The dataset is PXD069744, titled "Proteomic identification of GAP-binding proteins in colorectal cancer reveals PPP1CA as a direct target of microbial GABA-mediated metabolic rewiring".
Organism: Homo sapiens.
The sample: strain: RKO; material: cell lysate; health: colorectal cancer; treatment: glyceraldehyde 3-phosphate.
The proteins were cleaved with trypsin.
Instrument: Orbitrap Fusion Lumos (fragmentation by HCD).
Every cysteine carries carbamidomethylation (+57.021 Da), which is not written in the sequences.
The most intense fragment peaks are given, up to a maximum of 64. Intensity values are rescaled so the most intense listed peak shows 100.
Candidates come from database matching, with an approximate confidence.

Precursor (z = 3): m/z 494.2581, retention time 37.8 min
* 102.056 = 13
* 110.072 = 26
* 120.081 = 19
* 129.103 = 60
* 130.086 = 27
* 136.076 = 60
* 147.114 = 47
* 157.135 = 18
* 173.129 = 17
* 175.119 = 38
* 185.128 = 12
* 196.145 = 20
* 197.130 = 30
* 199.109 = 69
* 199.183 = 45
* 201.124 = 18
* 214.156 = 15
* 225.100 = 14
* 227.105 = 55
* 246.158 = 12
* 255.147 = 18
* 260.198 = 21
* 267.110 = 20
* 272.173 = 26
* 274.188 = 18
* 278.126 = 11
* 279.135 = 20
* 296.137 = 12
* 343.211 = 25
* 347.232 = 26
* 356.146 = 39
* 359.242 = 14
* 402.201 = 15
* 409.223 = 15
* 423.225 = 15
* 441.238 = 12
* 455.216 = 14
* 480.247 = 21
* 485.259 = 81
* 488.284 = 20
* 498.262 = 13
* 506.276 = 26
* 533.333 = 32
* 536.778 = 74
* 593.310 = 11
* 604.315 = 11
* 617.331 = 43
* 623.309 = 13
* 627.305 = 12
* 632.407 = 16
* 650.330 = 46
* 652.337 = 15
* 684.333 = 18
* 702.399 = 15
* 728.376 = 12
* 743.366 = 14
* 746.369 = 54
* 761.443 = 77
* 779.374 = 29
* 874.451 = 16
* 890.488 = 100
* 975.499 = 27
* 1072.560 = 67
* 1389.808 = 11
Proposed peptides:
* IASHPPVEGSYAPR	near certain
Calculated mass: 1479.7470 Da; Precursor mass error: +3.7 ppm; Explained intensity: 34%; Bond coverage: 11 of 13; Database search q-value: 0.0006
Peaks accounted for:
| m/z | ion |
|---|---|
| 102.056 | E immonium |
| 110.072 | H immonium |
| 136.076 | Y immonium |
| 157.135 | a_2 |
| 175.119 | y_1 |
| 185.128 | b_2 |
| 255.147 | y_2-NH3 |
| 272.173 | y_2 |
| 278.126 | internal ASH-H2O |
| 296.137 | internal ASH |
| 343.211 | y_3 |
| 409.223 | b_4 |
| 423.225 | internal PPVE |
| 480.247 | internal PPVEG |
| 506.276 | b_5 |
| 536.778 | y_10++ |
| 593.310 | y_5 |
| 650.330 | y_6 |
| 684.333 | y_13++ |
| 702.399 | b_7 |
| 779.374 | y_7 |
| 975.499 | b_10 |
| 1072.560 | y_10 |